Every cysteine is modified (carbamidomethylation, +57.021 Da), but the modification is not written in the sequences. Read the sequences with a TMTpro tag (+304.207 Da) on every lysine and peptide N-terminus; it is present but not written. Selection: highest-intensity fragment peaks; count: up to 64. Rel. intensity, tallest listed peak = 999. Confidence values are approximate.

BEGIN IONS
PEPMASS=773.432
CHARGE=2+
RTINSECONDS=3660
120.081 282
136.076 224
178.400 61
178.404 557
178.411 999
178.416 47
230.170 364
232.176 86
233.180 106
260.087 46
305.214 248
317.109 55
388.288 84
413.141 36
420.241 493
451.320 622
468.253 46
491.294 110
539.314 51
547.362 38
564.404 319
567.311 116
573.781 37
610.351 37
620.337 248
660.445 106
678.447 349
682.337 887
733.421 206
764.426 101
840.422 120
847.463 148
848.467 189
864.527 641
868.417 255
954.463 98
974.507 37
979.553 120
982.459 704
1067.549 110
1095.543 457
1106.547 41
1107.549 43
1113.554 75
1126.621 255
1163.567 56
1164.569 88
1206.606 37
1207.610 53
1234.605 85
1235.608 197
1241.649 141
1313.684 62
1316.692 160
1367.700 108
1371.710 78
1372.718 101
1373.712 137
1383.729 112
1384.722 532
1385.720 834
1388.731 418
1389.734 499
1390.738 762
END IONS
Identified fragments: {"y1 +K": 451.32, "y2 +L": 564.40, "y3 +N": 678.45, "y4 +W": 864.53, "y5 +D": 979.55, "y6 +F": 1126.62, "b1 +D": 420.24, "b2 +F": 567.31, "b3 +D": 682.34, "b4 +W": 868.42, "b5 +N": 982.46, "b6 +L": 1095.54, "a2": 539.31, "a4": 840.42, "a5": 954.46, "a6": 1067.55, "precursor-H2O^2+": 764.43, "immonium F": 120.08, "tag ion": 305.21}
Suggested sequence: DFDWNLK 0.99
PTMs: only the fixed ones
Cleavages seen: 6 of 6
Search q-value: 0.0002
Residues whose order the peaks leave open: none

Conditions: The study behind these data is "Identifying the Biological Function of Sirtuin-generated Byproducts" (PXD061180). The specimen is from Homo sapiens. Recorded for this sample: strain: HCT116; material: cell lysate; extract: soluble fraction after 48-58 °C heat gradient; multiplexed treatments: water control, O-acetyl-ADP-ribose, ADP-ribose, nicotinamide, NAD, AMP (1 mM each). The proteins had been digested by trypsin. Spectra were recorded on Orbitrap Fusion Lumos using HCD fragmentation.